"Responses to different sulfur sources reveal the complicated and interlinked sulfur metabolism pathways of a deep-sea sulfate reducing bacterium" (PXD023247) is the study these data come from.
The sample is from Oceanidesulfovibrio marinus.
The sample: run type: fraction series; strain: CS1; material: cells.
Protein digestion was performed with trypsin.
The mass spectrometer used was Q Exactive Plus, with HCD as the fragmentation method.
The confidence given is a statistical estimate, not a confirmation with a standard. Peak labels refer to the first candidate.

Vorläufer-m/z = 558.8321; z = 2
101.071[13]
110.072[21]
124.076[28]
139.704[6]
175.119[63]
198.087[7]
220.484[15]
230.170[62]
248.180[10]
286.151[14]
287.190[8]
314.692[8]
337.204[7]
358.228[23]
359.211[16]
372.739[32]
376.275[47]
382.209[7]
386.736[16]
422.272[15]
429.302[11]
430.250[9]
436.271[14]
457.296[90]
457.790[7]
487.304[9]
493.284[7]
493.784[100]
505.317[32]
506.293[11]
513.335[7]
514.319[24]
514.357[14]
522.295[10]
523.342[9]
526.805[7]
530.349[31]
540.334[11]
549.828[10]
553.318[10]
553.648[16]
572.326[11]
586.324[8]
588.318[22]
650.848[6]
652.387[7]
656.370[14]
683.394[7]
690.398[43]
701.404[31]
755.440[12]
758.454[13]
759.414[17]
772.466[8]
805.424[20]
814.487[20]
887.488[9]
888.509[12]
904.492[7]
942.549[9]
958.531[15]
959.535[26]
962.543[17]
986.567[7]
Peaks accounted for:
m/z 101.07: imm Q
m/z 175.12: y1+
m/z 230.17: cleaved tag
m/z 286.15: y2-NH3+
m/z 359.21: b1+
m/z 430.25: b2+
m/z 549.83: p-H2O++
m/z 588.32: b4+
m/z 683.39: b5-H2O+
m/z 701.40: b5+
m/z 758.45: y7+
m/z 814.49: b6+
m/z 942.55: b7+
Hits:
1) (tmt)-EAASILQR | confident
Modified residues: a TMT 6/10/11-plex tag on the N-terminus
Monoisotopic mass: 1115.6502 Da
Error: -0.5 ppm
Intensity explained: 24%
Neutral mass: 1115.650 Da
Stretches of unproven order: A3-S4
Apparently also in the isolation window: (tmt)-RTWVVDGQEK(tmt), charge 3, m/z 559.32; its peaks: y1+ 376.28, y2+ 505.32, y4+ 690.40, b4+ 772.47, y5+ 805.42, y6+ 904.49, b6+ 986.57